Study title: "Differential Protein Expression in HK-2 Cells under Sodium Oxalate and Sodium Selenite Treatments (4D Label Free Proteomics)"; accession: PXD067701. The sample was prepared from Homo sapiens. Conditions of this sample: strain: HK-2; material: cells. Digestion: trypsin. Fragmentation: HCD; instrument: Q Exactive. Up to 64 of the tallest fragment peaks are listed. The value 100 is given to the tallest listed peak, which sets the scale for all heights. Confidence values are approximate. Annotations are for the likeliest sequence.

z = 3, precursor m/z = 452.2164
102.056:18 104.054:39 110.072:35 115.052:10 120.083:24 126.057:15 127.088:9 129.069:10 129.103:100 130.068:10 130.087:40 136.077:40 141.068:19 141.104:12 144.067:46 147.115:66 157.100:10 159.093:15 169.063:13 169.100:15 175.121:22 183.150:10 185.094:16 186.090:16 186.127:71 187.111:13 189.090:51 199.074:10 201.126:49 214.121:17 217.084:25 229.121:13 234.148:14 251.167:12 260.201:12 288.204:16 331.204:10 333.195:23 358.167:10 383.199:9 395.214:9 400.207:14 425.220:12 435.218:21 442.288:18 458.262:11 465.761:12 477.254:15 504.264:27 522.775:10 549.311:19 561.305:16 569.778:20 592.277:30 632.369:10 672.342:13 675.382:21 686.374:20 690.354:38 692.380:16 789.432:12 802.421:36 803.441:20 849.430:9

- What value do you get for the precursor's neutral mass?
  1353.627 Da, obtained as 3 × (m/z − 1.00728).

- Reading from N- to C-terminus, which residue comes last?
  K, lysine.

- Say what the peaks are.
  147.12: y1 +K, 260.20: y2 +L, 549.31: y5 +GMT, 686.37: y6 +H, 849.43: y7 +Y, 425.22: y7++, 504.26: y9++ +GT, 569.78: y10++ +M, 217.08: b2 +DT, 129.10: y1-H2O, 130.09: y1-NH3, 199.07: b2-H2O, 189.09: a2, 104.05: M immonium, 110.07: H immonium, 136.08: Y immonium

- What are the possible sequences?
  DTMGTYHGMTLK
Estimated confidence: 99%

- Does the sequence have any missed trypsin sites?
  No missed cleavages.

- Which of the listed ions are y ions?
  y1, y2, y5, y6, y7, y9 and y10.

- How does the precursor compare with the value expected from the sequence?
  m/z calculated: 452.2092. Resulting error: +16.0 ppm.